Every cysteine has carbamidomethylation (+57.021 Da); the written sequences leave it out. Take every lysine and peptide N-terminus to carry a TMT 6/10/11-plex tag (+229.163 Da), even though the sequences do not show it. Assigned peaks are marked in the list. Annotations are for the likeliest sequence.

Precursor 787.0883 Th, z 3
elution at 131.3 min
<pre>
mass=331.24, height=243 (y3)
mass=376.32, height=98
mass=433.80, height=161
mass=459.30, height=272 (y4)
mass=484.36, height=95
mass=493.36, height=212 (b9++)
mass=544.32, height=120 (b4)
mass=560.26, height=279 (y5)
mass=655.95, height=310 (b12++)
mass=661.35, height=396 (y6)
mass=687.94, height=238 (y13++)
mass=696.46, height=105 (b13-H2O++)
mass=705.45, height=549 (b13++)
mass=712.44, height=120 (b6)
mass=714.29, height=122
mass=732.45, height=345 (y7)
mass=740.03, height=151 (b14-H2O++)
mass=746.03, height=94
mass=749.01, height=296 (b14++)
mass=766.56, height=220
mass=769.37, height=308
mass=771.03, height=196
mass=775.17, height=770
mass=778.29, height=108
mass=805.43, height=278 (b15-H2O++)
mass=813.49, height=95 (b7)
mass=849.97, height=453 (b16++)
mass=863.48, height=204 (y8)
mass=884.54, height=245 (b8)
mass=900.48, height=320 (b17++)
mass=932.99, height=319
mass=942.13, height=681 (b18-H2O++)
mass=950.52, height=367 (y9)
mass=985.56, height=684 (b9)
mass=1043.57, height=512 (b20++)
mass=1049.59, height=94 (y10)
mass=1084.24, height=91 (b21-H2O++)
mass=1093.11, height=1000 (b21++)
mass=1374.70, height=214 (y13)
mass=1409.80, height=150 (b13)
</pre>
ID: AVGSPATATPDLVSMATTQGVR
Estimated probability: 99%
Mods: only the fixed ones
Mass error: +0.6 ppm
Bond coverage: 15 of 21
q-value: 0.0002
Source protein: E1A-binding protein p400 (EP400, Q96L91)
Taxon: Homo sapiens
Order not fixed by the main ion series: A1-S4, P5-A6, P10-L12

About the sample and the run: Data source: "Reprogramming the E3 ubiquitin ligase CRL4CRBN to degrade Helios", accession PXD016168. Sample from Homo sapiens. Sample conditions: run type: fraction series; strain: Jurkat; material: cells; health: T-cell acute lymphoblastic leukemia cell line; time: 4 hours; tmt channels: vehicle (DMSO) x3, ALV1 1 µM, ALV2 1 µM; fraction: 9. Proteins were proteolysed with trypsin. MS2 spectra: CID, acquired on Orbitrap Fusion Lumos. Expect fragment mass errors of up to 0.5 m/z.